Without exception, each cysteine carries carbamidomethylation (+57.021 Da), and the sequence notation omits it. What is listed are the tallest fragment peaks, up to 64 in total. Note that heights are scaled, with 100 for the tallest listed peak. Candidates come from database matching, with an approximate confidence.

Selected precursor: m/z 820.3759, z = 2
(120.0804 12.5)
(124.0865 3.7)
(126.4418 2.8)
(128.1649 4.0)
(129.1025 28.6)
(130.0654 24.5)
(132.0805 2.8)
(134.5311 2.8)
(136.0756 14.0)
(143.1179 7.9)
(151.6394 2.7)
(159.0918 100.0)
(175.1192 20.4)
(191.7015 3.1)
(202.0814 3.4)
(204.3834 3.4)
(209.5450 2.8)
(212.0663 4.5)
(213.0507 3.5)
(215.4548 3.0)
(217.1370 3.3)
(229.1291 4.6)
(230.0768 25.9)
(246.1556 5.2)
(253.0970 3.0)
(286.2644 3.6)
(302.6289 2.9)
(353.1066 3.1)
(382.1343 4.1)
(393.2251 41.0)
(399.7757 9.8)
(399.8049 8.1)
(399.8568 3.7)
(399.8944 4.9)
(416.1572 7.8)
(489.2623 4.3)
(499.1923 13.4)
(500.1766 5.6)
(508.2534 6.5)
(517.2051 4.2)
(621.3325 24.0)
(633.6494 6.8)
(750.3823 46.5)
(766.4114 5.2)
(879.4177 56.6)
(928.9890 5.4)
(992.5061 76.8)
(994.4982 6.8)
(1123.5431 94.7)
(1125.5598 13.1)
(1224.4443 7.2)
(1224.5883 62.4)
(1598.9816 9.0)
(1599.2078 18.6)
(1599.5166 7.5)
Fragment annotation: 175.1192 is y1 | 246.1556 is y2 | 393.2251 is y3 | 508.2534 is y4 | 621.3325 is y5 | 750.3823 is y6 | 879.4177 is y7 | 992.5061 is y8 | 1123.5431 is y9 | 1224.5883 is y10 | 230.0768 is b2 | 416.1572 is b3 | 517.2051 is b4 | 229.1291 is y2-NH3 | 212.0663 is b2-H2O | 213.0507 is b2-NH3 | 499.1923 is b4-H2O | 500.1766 is b4-NH3 | 202.0814 is a2 | 120.0804 is immonium F | 159.0918 is immonium W
Assignment: DNWTMLEELDFAR 99%
Molecular formula: C72H106N18O24S
Theoretical neutral mass: 1638.7348 Da
Mass error: +1.5 ppm
Explained intensity: 72%
Cleavages seen: 11 of 12
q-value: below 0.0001
From protein: Eukaryotic translation initiation factor 3 subunit D (A0A5K4F2J9)
Measured neutral mass: 1638.737 Da
Order not shown by the fragments: D1-N2

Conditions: Origin (species): Schistosoma mansoni. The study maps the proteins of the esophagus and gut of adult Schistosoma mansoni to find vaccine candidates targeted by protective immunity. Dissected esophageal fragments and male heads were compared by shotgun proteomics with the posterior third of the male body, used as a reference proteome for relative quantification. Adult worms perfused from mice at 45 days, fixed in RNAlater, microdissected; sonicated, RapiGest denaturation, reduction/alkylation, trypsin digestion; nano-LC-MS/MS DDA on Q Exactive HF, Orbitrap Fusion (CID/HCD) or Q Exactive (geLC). Conditions of this sample: material: esophageal fragment; time: adult, 45 days after mouse infection. Digest: trypsin.